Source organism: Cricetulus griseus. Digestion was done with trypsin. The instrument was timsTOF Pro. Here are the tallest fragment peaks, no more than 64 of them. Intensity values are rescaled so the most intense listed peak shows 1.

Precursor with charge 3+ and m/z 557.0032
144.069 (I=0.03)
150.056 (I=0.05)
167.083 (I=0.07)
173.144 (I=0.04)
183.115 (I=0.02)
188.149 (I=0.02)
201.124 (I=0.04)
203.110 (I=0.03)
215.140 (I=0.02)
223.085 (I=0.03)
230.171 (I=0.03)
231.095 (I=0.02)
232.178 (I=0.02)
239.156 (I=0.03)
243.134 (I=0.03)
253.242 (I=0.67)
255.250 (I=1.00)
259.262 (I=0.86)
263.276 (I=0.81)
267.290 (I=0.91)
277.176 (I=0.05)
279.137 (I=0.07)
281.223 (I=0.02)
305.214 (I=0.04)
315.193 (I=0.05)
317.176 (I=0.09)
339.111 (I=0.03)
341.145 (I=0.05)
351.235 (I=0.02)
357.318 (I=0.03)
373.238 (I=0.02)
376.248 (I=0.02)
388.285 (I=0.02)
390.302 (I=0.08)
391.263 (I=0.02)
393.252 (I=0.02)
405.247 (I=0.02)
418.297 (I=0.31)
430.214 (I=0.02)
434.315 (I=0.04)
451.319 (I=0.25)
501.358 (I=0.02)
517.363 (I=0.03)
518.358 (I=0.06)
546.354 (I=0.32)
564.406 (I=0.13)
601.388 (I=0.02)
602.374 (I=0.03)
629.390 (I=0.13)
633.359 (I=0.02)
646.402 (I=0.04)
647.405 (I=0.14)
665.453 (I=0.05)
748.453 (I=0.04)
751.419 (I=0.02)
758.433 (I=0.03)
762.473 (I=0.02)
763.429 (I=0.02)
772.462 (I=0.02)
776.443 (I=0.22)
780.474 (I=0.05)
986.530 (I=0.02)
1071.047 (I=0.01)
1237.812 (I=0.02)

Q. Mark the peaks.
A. {"y1 +K[TMTpro]": 451.319, "y2 +L": 564.406, "y3 +T": 665.453, "y4 +D": 780.474, "b1 +[TMTpro]-L": 418.297, "b2 +Q": 546.354, "b3 +T": 647.405, "b4 +E": 776.443, "y4-H2O": 762.473, "b3-H2O": 629.390, "b4-H2O": 758.433, "b6-H2O": 986.530, "a1": 390.302, "a2": 518.358, "a4": 748.453, "tag ion": 305.214}

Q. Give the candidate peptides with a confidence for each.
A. [TMTpro]-LQTELDTLK[TMTpro] - 99%

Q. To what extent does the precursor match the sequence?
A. The expected m/z is 557.0058, making the error -4.6 ppm.